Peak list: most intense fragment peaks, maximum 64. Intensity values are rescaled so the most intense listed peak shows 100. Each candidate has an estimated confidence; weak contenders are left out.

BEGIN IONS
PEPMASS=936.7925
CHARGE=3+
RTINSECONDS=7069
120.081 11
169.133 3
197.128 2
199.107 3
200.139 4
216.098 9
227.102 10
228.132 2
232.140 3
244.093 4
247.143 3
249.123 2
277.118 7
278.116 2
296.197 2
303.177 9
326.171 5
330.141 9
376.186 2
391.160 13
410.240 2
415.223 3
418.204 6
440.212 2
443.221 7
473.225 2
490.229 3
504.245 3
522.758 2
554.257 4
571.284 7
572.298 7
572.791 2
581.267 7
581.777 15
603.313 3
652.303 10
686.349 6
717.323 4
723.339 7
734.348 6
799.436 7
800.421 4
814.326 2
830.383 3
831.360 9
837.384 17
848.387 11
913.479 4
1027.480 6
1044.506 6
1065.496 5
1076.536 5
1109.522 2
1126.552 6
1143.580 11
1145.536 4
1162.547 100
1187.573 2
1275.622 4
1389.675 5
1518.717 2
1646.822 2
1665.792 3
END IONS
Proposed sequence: TNNLQYNPVVFENLPEVNAAYDAGR [99%]
Formula: C124H186N34O41 | Precursor mass error: +1.5 ppm | Share of listed intensity explained: 88% | Measured neutral mass: 2807.356 Da | Order taken from the database: T1-N2, P8-V9, E16-V17, G24-R25
Assigned peaks:
232.140 y2
303.177 y3
418.204 y4
581.267 y5
652.303 y6
723.339 y7
837.384 y8
1065.496 y10
1162.547 y11
581.777 y11++
1275.622 y12
1389.675 y13
1518.717 y14
1665.792 y15
216.098 b2
330.141 b3
443.221 b4
571.284 b5
734.348 b6
848.387 b7
1044.506 b9
1143.580 b10
1646.822 b14
554.257 b5-NH3
717.323 b6-NH3
830.383 b7-H2O
831.360 b7-NH3
1027.480 b9-NH3
1126.552 b10-NH3
169.133 int. PV-CO
197.128 int. PV
199.107 int. PE-CO
200.139 int. NL-CO
227.102 int. PE
228.132 int. NL
244.093 int. EN
247.143 int. VF
249.123 int. FE-CO
277.118 int. FE
296.197 int. PVV
326.171 int. PEV
376.186 int. VFE
391.160 int. FEN
410.240 int. NPVV
440.212 int. PEVN
490.229 int. VFEN
504.245 int. FENL
686.349 int. PVVFEN
120.081 imm(F)

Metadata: Protein cleavage by trypsin. Fragmentation was carried out by HCD, with Orbitrap Exploris 480 as the instrument.